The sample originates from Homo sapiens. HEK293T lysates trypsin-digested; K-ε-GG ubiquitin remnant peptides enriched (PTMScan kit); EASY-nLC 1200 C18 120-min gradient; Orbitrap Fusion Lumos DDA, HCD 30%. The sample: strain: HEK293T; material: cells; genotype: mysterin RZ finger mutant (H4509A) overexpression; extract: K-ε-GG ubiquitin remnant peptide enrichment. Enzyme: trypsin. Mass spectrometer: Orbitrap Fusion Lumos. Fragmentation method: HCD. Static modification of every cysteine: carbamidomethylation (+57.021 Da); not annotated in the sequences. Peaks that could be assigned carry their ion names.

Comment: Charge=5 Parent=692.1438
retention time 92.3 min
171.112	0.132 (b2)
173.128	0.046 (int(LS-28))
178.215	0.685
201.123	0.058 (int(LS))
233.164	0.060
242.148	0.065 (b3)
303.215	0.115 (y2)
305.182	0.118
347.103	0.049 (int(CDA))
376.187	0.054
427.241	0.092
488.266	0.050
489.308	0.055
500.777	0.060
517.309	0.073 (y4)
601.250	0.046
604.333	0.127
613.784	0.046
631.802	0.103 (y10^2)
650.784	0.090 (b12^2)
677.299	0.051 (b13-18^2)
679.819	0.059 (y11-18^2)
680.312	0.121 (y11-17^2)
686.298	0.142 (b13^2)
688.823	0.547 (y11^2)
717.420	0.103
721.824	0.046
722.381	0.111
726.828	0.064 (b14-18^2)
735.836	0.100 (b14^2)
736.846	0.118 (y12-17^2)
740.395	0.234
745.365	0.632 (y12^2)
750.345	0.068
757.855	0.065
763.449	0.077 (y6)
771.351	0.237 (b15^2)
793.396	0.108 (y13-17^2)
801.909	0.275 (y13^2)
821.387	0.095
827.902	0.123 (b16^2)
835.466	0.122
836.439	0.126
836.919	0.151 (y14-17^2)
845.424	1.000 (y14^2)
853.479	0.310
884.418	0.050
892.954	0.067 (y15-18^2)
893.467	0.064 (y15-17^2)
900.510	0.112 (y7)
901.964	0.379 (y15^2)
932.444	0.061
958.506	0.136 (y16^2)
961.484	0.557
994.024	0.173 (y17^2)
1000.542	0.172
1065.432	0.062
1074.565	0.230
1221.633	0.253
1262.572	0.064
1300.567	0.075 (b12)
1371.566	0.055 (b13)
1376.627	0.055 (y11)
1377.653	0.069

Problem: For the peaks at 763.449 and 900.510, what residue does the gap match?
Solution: Difference 137.061, in line with histidine (H) (residue mass 137.059).

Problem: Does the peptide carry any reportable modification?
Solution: No, there is none to report.

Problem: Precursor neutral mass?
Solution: A neutral mass of 3455.683 Da follows from (m/z − 1.00728) × 5.

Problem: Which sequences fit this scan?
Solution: GLADKQGPEECDAVALLSLINSCDHFVVDRK
Est. probability: 99%
Next best: nothing close

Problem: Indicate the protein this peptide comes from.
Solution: Uncharacterized protein CXorf38 (CXorf38, Q8TB03), residues 123 to 153.

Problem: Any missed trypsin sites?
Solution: No cut occurred after K5 and R30, so the count is 2.

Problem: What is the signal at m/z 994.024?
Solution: m/z 994.024 represents y17^2, namely the last 17 residues (ALLSLINSCDHFVVDRK), charge 2+.